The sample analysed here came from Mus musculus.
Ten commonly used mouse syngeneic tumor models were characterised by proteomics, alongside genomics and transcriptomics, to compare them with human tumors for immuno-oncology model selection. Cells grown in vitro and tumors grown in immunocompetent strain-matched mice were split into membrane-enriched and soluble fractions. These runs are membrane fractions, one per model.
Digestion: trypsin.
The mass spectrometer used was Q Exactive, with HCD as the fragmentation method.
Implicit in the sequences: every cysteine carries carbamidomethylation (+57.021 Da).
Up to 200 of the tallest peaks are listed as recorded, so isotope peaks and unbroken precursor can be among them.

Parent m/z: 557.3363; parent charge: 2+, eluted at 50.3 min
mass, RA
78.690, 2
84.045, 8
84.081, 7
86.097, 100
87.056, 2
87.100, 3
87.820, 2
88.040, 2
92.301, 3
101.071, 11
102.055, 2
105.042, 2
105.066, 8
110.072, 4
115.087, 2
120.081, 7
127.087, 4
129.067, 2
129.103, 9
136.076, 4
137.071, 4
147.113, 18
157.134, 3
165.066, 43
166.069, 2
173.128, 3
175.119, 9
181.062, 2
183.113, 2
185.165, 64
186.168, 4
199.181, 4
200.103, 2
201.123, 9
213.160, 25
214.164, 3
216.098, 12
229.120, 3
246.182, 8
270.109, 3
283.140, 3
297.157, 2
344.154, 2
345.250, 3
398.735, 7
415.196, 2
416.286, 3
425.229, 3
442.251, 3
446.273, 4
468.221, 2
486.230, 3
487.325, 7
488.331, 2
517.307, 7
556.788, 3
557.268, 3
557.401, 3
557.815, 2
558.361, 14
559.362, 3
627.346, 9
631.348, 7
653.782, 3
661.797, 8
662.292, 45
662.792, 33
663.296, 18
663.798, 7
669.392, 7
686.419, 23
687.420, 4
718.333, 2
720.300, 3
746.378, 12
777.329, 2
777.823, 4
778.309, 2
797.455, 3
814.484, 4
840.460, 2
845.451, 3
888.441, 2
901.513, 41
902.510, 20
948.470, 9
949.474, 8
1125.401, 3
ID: VLSQQAAAVVK
Posterior probability: 99%
Alternatives: n/a
Modified residues: none
Calculated mass: 1112.6554 Da
Precursor mass error: +2.4 ppm
Explained intensity: 54%
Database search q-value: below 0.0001
From protein: Adenylosuccinate lyase (Adsl, P54822)
Species: Mus musculus
Order not shown by the fragments: V1-L2, Q5-A6
Ions assigned:
147.113  y1
246.182  y2
345.250  y3
416.286  y4
487.325  y5
686.419  y7
814.484  y8
901.513  y9
213.160  b2
627.346  b6
129.103  y1-H2O
669.392  y7-NH3
797.455  y8-NH3
442.251  y9-H2O++
185.165  a2
173.128  internal LS-CO
183.113  internal LS-H2O
200.103  internal QA
201.123  internal LS
216.098  internal SQ
415.196  internal SQQA
84.045  immonium Q-NH3
84.081  immonium K-NH3
86.097  immonium L/I
101.071  immonium Q
87.100  immonium L/I isotope
186.168  a2 isotope
214.164  b2 isotope
488.331  y5 isotope
687.420  y7 isotope
902.510  y9 isotope